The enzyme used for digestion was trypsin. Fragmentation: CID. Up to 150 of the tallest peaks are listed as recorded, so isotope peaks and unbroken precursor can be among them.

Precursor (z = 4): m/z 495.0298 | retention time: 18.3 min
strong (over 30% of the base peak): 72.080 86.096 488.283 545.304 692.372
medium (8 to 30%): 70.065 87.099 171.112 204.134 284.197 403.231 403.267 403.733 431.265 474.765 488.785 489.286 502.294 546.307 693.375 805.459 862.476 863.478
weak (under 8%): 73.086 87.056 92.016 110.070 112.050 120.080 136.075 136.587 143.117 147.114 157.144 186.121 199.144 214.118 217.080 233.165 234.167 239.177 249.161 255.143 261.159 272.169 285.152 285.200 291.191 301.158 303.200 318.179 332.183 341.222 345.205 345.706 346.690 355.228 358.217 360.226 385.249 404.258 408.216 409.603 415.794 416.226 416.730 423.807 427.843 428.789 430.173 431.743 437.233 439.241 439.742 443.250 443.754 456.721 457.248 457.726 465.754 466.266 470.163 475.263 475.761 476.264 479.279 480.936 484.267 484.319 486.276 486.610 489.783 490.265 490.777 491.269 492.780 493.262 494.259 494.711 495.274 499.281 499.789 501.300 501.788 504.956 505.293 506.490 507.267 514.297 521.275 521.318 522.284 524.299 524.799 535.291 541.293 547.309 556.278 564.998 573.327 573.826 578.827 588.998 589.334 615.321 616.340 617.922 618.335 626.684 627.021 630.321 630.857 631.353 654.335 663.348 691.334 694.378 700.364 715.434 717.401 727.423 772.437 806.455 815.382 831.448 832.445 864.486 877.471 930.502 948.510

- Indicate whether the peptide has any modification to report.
  No reportable modification.

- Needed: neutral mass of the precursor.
  Evaluating 4 × (m/z − 1.00728) gives 1976.090 Da.

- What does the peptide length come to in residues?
  The peptide has 18 residues.

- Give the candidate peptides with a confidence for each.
  VNAHVPVNVVATIQMKEK - very high

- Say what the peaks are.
  - 70.065: immonium P
- 72.080: immonium V
- 86.096: immonium L/I
- 87.056: immonium N
- 87.099: immonium L/I iso1
- 110.070: immonium H
- 147.114: y(1)
- 186.121: a(2)
- 214.118: b(2)
- 285.152: b(3)
- 301.158: b(6)-NH3^2
- 332.183: y(5)^2
- 404.258: y(3)
- 416.226: b(8)^2
- 416.730: b(8)^2 iso1
- 439.241: y(7)^2
- 439.742: y(7)^2 iso1
- 457.248: b(9)-NH3^2
- 465.754: b(9)^2
- 474.765: y(8)^2
- 475.263: y(8)^2 iso1
- 486.276: y(13)^3
- 486.610: y(13)^3 iso1
- 490.777: parent-NH3^4
- 521.275: b(5)
- 524.299: y(9)^2
- 524.799: y(9)^2 iso1
- 535.291: y(4)
- 564.998: y(15)^3
- 573.826: y(10)^2
- 618.335: b(6)
- 626.684: y(17)^3
- 627.021: y(17)^3 iso1
- 630.857: y(11)^2
- 631.353: y(11)^2 iso1
- 663.348: y(5)
- 700.364: b(7)-NH3
- 717.401: b(7)
- 831.448: b(8)
- 832.445: b(8) iso1
- 877.471: y(7)
- 930.502: b(9)
- 948.510: y(8)

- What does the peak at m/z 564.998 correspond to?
  The peak at m/z 564.998 comes from y(15)^3, that is, the last 15 residues (HVPVNVVATIQMKEK), charge 3+.